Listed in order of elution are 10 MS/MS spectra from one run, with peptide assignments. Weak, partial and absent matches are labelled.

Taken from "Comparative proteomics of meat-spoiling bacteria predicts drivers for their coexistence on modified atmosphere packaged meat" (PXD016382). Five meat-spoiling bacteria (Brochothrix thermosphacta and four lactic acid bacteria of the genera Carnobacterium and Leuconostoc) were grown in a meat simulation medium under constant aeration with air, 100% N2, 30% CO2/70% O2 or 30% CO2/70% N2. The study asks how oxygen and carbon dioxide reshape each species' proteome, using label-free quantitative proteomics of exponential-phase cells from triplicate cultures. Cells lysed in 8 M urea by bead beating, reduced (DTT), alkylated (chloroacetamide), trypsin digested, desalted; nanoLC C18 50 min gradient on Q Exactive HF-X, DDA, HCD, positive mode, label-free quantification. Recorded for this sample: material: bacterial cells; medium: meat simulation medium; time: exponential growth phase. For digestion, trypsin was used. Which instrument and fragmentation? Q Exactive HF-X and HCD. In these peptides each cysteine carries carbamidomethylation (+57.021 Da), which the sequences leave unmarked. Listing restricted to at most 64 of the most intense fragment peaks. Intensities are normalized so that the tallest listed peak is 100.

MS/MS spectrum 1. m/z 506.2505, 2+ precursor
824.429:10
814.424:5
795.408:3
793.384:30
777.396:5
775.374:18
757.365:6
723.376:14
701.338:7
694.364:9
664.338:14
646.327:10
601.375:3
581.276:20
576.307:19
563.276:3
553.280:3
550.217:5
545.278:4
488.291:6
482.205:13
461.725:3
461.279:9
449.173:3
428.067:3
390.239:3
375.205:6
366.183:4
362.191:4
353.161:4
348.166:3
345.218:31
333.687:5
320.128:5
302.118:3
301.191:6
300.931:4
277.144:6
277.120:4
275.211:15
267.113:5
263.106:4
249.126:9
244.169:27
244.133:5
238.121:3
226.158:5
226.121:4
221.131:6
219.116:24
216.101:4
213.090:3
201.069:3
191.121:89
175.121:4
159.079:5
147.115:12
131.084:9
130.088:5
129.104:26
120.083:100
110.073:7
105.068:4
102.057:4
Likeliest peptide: AFETW[Dioxidation]TPK
Conf.: 90%
Calculated monoisotopic mass: 1010.4709 Da; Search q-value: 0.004
Explained peaks:
- Imm-F, 120.083
- a_2, 191.121
- y_3, 345.218
- y_6, 793.384
- y_2, 244.169
- y_1-18, 129.104
- b_2, 219.116
- y_6-18, 775.374
- y_5, 664.338
- y_1, 147.115
- y_5-18, 646.327
- int(FE-28), 249.126
- y_1-17, 130.088
- y_2-18, 226.158
- int(TW[Dioxidation]), 320.128
- y_4-18, 545.278
- int(FE), 277.120
- Imm-E, 102.057
- int(ETW[Dioxidation]), 449.173
- y_7-18(2+), 461.725
- int(TW[Dioxidation]-18), 302.118

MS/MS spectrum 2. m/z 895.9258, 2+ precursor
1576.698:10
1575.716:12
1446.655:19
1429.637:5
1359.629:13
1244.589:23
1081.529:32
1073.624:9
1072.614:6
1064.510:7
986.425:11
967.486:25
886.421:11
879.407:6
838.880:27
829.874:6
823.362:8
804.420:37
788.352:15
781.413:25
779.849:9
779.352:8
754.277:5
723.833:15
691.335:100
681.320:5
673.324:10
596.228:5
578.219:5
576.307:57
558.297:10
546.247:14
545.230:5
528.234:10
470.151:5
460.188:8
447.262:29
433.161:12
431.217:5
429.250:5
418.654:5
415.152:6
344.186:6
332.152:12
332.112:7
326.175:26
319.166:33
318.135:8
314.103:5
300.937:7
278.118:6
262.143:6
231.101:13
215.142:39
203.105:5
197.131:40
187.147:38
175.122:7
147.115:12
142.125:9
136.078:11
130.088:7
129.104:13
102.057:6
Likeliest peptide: ITESDYNYIN[Deamidated]EKGDK at M+1
Conf.: 90%
Calculated monoisotopic mass: 1788.8054 Da
Explained peaks:
- y_6, 691.335
- y_5, 576.307
- b_2-18, 197.131
- b_2, 215.142
- a_2, 187.147
- y_7, 804.420
- y_3, 319.166
- y_9, 1081.529
- y_4, 447.262
- y_14(2+), 838.880
- b_3-18, 326.175
- y_8, 967.486
- y_10, 1244.589
- y_12, 1446.655
- y_12(2+), 723.833
- y_13(2+), 788.352
- b_5, 546.247
- int(TE), 231.101
- y_1-18, 129.104
- y_11, 1359.629
- y_1, 147.115
- int(TESD), 433.161
- b_8, 986.425
- p-18(2+), 886.421
- Imm-Y, 136.078
- b_5-18, 528.234
- y_6-18, 673.324
- y_5-18, 558.297
- y_13-18(2+) isotope, 779.849
- int(TES), 318.135
- y_13-18(2+), 779.352
- b_7, 823.362
- y_9-17, 1064.510
- int(ESD), 332.112
- y_1-17, 130.088
- y_14-18(2+), 829.874
- int(YN), 278.118
- Imm-E, 102.057
- y_2, 262.143
- b_3, 344.186
- int(TE-28), 203.105
- b_4, 431.217
- int(ESD-18), 314.103
- y_12-17, 1429.637
- y_4-18, 429.250

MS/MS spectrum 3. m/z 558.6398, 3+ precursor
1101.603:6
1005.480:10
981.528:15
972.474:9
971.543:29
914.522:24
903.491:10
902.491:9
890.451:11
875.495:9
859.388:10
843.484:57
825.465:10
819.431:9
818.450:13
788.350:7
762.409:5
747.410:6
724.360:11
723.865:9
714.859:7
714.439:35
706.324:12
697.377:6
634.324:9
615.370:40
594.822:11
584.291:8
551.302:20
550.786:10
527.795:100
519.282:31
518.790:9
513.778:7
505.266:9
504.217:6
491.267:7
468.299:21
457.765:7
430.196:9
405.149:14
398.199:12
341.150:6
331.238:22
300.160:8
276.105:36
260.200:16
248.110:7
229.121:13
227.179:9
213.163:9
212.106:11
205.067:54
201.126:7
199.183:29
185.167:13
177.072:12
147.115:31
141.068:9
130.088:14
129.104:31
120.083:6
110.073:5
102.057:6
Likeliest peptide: IIEESPSVAISDKER at M+1
Conf.: 85%
Calculated monoisotopic mass: 1671.8679 Da; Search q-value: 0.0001
Explained peaks:
- a_2, 199.183
- y_10(2+), 551.302
- y_7, 818.450
- y_13(2+) isotope, 724.360
- y_11(2+), 594.822
- y_13(2+), 723.865
- b_2, 227.179
- y_5, 634.324
- y_13-18(2+), 714.859
- y_10, 1101.603
- y_6, 747.410
- Imm-E, 102.057

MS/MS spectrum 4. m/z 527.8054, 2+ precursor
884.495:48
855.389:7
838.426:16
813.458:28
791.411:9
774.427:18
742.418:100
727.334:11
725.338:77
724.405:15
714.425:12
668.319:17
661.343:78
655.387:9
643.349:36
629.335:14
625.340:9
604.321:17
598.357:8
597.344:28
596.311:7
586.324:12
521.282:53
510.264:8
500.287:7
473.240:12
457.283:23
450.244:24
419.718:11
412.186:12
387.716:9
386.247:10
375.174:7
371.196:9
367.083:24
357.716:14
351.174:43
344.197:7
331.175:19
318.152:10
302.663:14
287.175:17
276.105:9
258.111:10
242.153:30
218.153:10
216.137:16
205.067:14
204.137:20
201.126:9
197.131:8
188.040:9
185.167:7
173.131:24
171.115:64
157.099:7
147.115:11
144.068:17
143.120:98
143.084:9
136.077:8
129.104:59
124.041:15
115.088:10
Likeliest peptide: GIAASD[Dehydrated]GVAIAK
Conf.: 75%
Not ruled out: GIAAS[Dehydrated]DGVAIAK, probability 5%
Localization is not certain.
Explained peaks for the first candidate:
- y_8, 742.418
- a_2, 143.120
- b_2, 171.115
- y_1-18, 129.104
- y_10, 884.495
- b_3, 242.153
- y_9, 813.458
- y_8-18, 724.405
- y_1, 147.115
- y_2, 218.153
- y_7, 655.387
- y_2-17, 201.126

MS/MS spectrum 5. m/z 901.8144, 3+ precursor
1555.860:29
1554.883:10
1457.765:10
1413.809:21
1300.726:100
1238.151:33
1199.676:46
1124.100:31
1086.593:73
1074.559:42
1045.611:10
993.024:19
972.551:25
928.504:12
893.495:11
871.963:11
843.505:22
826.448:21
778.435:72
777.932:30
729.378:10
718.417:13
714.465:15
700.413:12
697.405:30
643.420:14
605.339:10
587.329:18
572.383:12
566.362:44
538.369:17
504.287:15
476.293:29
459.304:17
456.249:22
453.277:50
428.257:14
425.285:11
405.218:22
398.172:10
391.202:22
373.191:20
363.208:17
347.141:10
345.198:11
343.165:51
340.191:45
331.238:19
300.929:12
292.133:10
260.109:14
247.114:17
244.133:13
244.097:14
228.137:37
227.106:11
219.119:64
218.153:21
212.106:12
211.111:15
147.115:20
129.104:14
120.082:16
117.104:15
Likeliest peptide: VQDIVYELEDQIEPLREQSSIAK at M+1
Conf.: 90%
Calculated monoisotopic mass: 2701.3810 Da; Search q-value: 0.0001
Explained peaks:
- b_3, 343.165
- int(IEPL), 453.277
- int(IEP), 340.191
- y_18(2+), 1074.559
- b_2, 228.137
- y_21(2+), 1238.151
- y_19(2+), 1124.100
- b_4, 456.249
- y_2, 218.153
- y_1, 147.115
- y_7-17(2+), 373.191
- y_17(2+), 993.024
- y_3, 331.238
- b_2-17, 211.111
- a_4, 428.257
- y_1-18, 129.104
- y_16(2+), 928.504
- y_15(2+), 871.963

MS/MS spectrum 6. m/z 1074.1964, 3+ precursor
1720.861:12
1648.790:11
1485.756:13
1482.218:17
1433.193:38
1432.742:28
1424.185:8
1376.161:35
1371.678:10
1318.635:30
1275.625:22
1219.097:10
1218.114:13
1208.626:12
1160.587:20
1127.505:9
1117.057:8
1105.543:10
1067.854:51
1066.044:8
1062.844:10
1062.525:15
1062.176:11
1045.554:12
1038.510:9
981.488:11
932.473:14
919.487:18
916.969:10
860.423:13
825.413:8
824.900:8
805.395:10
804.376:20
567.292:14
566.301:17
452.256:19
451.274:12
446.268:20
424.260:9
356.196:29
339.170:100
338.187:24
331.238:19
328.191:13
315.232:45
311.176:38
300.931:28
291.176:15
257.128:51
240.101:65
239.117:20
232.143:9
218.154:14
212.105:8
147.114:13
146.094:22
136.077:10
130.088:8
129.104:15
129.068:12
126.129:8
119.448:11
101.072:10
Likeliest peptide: QQVLDSNDSSALELAYNYYLKNEDDLAK at M+1
Conf.: 99%
Calculated monoisotopic mass: 3218.5255 Da; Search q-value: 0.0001
Explained peaks:
- b_3-17, 339.170
- b_2-17, 240.101
- p-18(3+), 1067.854
- b_2, 257.128
- y_24(2+), 1376.161
- y_23(2+), 1318.635
- b_3, 356.196
- b_3-18, 338.187
- b_2-18, 239.117
- y_20(2+), 1160.587
- y_4, 446.268
- y_7, 804.376
- y_3, 331.238
- b_4-17, 452.256
- y_26(2+), 1482.218
- b_5-18, 566.301
- y_1-18, 129.104
- y_2, 218.154
- y_8, 932.473
- b_5-17, 567.292
- y_21(2+), 1218.114
- int(VLD), 328.191
- y_1, 147.114
- y_14(2+), 860.423
- y_12, 1485.756
- b_4-18, 451.274
- y_9, 1045.554
- y_10, 1208.626
- y_16(2+), 981.488
- y_13, 1648.790
- y_11, 1371.678
- y_15(2+), 916.969
- a_1, 101.072
- Imm-Y, 136.077
- b_11-18, 1127.505
- y_1-17, 130.088
- y_25-17(2+), 1424.185
- y_19(2+), 1117.057
- y_13(2+), 824.900

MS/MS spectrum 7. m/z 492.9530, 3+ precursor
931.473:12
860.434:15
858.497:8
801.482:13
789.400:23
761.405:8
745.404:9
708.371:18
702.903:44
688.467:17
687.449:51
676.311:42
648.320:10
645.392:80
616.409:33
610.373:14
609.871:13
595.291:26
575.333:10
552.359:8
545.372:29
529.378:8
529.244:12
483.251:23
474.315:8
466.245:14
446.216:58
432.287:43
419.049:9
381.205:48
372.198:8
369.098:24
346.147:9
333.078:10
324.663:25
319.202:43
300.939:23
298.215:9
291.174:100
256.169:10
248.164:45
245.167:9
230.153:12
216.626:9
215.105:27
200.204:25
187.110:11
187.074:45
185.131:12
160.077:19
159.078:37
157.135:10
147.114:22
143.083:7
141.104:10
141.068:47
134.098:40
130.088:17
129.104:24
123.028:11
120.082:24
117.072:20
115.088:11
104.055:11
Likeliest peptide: ADADRFIAALLATK at M+1
Conf.: 99%
Calculated monoisotopic mass: 1474.8144 Da; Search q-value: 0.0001
Explained peaks:
- y_12(2+), 645.392
- y_7, 687.449
- y_2, 248.164
- b_2, 187.074
- y_13(2+), 702.903
- y_3, 319.202
- y_4, 432.287
- b_6, 676.311
- a_2, 159.078
- y_6, 616.409
- y_5, 545.372
- Imm-F, 120.082
- y_1-18, 129.104
- b_7, 789.400
- y_1, 147.114
- y_1-17, 130.088
- b_8, 860.434
- y_11(2+) isotope, 610.373
- b_9(2+), 466.245
- y_11(2+), 609.871
- b_9, 931.473
- y_2-18, 230.153
- b_5, 529.244
- int(IA), 185.131
- int(AA-28), 115.088
- int(IAA), 256.169
- a_6, 648.320
- int(IA-28), 157.135
- int(ALL), 298.215
- a_7, 761.405
- y_10(2+), 552.359
- int(AA), 143.083

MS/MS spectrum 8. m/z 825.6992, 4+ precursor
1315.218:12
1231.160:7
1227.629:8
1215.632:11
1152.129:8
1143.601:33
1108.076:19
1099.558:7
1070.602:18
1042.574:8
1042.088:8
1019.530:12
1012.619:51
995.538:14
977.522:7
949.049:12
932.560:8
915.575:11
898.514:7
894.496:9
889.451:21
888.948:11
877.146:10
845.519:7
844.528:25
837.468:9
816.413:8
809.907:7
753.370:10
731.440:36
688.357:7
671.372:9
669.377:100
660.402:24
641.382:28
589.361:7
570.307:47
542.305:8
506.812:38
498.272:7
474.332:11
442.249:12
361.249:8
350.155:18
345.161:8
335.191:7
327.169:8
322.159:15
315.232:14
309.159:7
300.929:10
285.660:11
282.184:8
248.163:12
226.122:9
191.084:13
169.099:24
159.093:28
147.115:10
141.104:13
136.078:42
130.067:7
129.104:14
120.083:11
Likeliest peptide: RGEVQVPAGTYGWTLQVDKEAPALAADILTK at M+2
Conf.: 90%
Calculated monoisotopic mass: 3296.7405 Da; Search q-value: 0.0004
Explained peaks:
- b_6, 669.377
- y_10, 1012.619
- b_5, 570.307
- Imm-Y, 136.078
- y_10(2+), 506.812
- y_7, 731.440
- b_21(2+), 1143.601
- Imm-W, 159.093
- a_6, 641.382
- y_8, 844.528
- int(PA), 169.099
- y_6, 660.402
- b_20(2+), 1108.076
- y_20(2+), 1070.602
- b_10, 995.538
- y_1-18, 129.104
- int(PA-28), 141.104
- y_25(2+), 1315.218
- y_2, 248.163
- y_18(2+), 949.049
- b_4, 442.249
- y_4, 474.332
- b_5(2+), 285.660
- y_9, 915.575
- b_12, 1215.632
- y_25(3+), 877.146
- y_1, 147.115
- b_9, 894.496
- int(PAG), 226.122
- b_8, 837.468
- y_3, 361.249
- y_21(2+), 1152.129
- int(PAL), 282.184
- int(GWT), 345.161
- b_23(2+), 1227.629
- int(PAGT), 327.169
- y_19(2+), 1042.088
- y_17(2+), 898.514
- b_10-18, 977.522
- b_20-17(2+), 1099.558
- y_23(2+), 1231.160
- y_5, 589.361
- b_10(2+), 498.272
- b_6(2+), 335.191

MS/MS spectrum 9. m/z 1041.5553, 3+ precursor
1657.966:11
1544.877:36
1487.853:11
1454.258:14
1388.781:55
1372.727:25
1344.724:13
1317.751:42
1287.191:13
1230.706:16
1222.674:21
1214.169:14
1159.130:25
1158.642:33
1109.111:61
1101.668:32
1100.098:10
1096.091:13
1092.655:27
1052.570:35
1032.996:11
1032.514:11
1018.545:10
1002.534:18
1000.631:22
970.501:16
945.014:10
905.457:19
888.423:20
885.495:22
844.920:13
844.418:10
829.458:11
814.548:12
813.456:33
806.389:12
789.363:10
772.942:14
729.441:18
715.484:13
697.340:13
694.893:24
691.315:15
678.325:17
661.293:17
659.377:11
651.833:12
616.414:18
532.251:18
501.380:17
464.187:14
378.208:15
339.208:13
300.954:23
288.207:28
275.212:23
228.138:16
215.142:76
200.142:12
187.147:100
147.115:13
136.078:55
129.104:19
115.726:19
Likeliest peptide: TLYGNEQVLTNCALGVASETGEVVDLIKK at M+1
Conf.: 99%
Calculated monoisotopic mass: 3120.6013 Da; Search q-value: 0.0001
Explained peaks:
- a_2, 187.147
- b_2, 215.142
- y_21(2+), 1109.111
- Imm-Y, 136.078
- y_13, 1388.781
- y_12, 1317.751
- y_15, 1544.877
- y_20(2+), 1052.570
- y_22(2+), 1158.642
- y_10, 1101.668
- y_26(2+), 1372.727
- y_13(2+), 694.893
- y_2, 275.212
- y_9, 1000.631
- y_23(2+), 1222.674
- b_8-17, 888.423
- y_1-18, 129.104
- b_8, 905.457
- y_5, 616.414
- b_5-17, 532.251
- b_6, 678.325
- b_6-17, 661.293
- y_4, 501.380
- y_11, 1230.706
- int(QV), 228.138
- b_3, 378.208
- y_27(2+), 1454.258
- int(YGNE), 464.187
- y_23-17(2+), 1214.169
- y_15(2+), 772.942
- y_1, 147.115
- y_24(2+), 1287.191
- y_6, 715.484
- b_7, 806.389
- y_7, 814.548
- int(QV-28), 200.142
- y_14, 1487.853
- y_16, 1657.966
- y_12(2+), 659.377
- b_9, 1018.545
- y_21-18(2+), 1100.098
- b_7-17, 789.363
- y_18(2+), 945.014

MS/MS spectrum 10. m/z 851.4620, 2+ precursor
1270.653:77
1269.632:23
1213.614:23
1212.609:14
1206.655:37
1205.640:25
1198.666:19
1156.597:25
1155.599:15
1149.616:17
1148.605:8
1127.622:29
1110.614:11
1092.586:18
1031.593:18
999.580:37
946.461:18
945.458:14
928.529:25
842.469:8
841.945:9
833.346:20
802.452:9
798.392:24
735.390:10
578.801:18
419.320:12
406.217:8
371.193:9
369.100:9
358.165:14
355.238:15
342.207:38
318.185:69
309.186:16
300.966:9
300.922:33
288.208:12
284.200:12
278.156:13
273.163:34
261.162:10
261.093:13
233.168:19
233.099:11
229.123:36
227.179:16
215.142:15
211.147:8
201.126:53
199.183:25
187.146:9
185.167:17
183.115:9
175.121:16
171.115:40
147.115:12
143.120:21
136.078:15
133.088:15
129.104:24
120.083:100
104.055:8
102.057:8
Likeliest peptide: VAFLGGPLFFM[Oxidation]SELR at M+2
Conf.: 99%
Calculated monoisotopic mass: 1698.8803 Da; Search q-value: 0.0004
Explained peaks:
- Imm-F, 120.083
- b_3, 318.185
- b_2, 171.115
- y_11-64, 1205.640
- y_9 isotope, 1156.597
- y_6, 798.392
- y_11, 1269.632
- y_10 isotope, 1213.614
- a_2, 143.120
- b_10-18, 1031.593
- y_7 isotope, 946.461
- y_1, 175.121
- y_9, 1155.599
- y_7, 945.458
- y_10, 1212.609
- y_2, 288.208
- p-17(2+), 841.945
- Imm-M, 104.055
- Imm-E, 102.057